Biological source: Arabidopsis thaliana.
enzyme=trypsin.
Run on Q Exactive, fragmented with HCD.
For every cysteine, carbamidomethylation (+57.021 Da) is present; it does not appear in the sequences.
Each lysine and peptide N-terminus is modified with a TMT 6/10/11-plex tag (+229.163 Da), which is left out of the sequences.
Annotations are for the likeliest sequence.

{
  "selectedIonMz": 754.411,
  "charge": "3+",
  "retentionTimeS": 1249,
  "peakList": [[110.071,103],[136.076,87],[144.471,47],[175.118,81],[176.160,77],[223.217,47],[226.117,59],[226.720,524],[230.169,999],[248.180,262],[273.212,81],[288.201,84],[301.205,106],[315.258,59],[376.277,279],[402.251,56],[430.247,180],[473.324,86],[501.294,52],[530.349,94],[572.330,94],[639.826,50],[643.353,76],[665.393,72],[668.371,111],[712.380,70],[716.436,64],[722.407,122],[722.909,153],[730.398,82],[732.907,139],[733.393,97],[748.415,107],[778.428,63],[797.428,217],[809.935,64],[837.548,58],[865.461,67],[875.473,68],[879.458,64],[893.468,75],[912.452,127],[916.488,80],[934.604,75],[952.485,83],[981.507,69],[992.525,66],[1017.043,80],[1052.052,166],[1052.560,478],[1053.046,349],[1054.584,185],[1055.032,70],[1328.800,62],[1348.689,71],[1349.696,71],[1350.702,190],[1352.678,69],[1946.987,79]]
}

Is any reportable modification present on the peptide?
No reportable modification.

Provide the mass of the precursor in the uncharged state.
Evaluating 3 × (m/z − 1.00728) gives 2260.211 Da.

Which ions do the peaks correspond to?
[(230.169, "intact tag"), (376.277, "y1"), (797.428, "y4"), (430.247, "b2"), (732.907, "b10^2"), (912.452, "y5"), (668.371, "y3"), (748.415, "p-18^3"), (301.205, "b1"), (572.330, "b4"), (136.076, "imm Y"), (730.398, "b6"), (273.212, "a1"), (916.488, "y12^2"), (643.353, "b5"), (893.468, "b7"), (712.380, "b6-18"), (875.473, "b7-18"), (865.461, "a7"), (992.525, "b8"), (809.935, "y9^2"), (402.251, "a2"), (501.294, "b3")]

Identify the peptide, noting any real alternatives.
AEAAASYVKDEYEK [confident, 99%]

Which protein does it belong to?
Galacturonokinase (GALAK, Q8VYG2), residues 383 to 396 (not unique: other genes encoding it, 1).

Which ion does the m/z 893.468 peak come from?
m/z 893.468 is identified as b7, representing the first 7 residues (AEAAASY), charge 1+.